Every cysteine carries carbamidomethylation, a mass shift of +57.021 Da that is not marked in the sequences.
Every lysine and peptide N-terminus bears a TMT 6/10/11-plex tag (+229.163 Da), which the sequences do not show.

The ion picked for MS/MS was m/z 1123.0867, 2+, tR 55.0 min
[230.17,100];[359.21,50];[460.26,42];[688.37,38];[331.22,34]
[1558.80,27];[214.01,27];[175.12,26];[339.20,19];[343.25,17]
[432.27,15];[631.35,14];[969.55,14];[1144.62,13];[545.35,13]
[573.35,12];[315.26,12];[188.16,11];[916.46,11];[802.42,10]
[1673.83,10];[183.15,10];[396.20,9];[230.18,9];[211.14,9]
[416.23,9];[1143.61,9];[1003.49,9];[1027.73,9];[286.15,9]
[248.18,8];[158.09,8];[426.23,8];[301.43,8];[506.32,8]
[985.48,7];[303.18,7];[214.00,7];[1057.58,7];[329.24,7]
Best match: ETIDNNSVSSPLQSLQQR
Conf.: 99%
Other contenders: none found
Mods: only the fixed ones; Elemental formula: C90[13C]4H158N27[15N]O35; Matched intensity: 71%; Bond coverage: 12 of 17; Organism: Mus musculus; Order not shown by the fragments: P11-Q13, S14-Q16
Assignments: 158.09 y1-NH3, 175.12 y1, 183.15 internal PL-CO, 211.14 internal PL, 230.17 cleaved tag, 286.15 y2-NH3, 303.18 y2, 331.22 a1, 339.20 internal PLQ, 359.21 b1, 426.23 internal SPLQ, 432.27 a2, 460.26 b2, 545.35 a3, 573.35 b3, 631.35 y5, 688.37 b4, 802.42 b5, 916.46 b6, 969.55 y8, 985.48 b7-H2O, 1003.49 b7, 1143.61 y10

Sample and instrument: organism=Mus musculus. Hippocampus extracted with RIPA; insoluble pellet in 8 M urea/2% SDS, in-gel digestion, TMT labeling, basic pH RP-HPLC into 80 fractions, 2.5 h C18 nanoLC gradient, Q Exactive HF data-dependent MS/MS. Experimental condition: run type: fraction series; material: hippocampus; time: 12 months of age; extract: RIPA-insoluble fraction (8 M urea, 2% SDS); tmt mix: wild type and N40K transgenic; fraction: 35. Protease for the digest: trypsin. Fragment spectra were generated by HCD and measured on Q Exactive HF.